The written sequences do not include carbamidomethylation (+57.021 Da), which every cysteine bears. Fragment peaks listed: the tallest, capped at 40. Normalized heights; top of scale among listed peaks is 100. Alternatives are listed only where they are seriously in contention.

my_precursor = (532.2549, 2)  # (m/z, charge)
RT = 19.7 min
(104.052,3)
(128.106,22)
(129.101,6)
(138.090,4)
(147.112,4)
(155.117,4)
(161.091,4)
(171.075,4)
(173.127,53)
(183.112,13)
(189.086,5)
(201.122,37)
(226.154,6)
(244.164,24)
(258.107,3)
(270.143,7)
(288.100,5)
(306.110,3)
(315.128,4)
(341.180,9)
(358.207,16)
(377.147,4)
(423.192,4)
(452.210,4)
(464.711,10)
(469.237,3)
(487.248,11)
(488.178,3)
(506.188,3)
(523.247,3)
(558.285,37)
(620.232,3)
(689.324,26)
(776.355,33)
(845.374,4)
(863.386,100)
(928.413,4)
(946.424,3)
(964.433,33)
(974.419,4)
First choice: VTSSMAENPK - 99%
Modified residues: none
Precursor mass error: -5.9 ppm
Matched intensity: 88%
Bond coverage: 9 of 9
From protein: beta-N-acetylhexosaminidase (Fjoh_4808, A5FAG5)
Residues the ladder does not order: none
Peak assignments:
104.052  M immonium
129.101  y1-H2O
147.112  y1
161.091  int. TS-CO
171.075  int. TS-H2O
173.127  a2
183.112  b2-H2O
189.086  int. TS
201.122  b2
226.154  y2-H2O
244.164  y2
270.143  b3-H2O
288.100  int. SSM-H2O
306.110  int. SSM
315.128  int. AEN
341.180  y3-NH3
358.207  y3
377.147  int. SSMA
423.192  y8-H2O++
469.237  y4-H2O
487.248  y4
523.247  precursor-H2O++
558.285  y5
689.324  y6
776.355  y7
845.374  y8-H2O
863.386  y8
946.424  y9-H2O
964.433  y9

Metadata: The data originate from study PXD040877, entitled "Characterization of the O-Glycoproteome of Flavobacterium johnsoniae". The sample derives from Flavobacterium johnsoniae UW101. Sample conditions: strain: UW101; material: soluble fraction; extract: SDS-PAGE gel bands, trypsin digest. Digested with trypsin. The mass spectrometer used for acquisition was Orbitrap Fusion Lumos.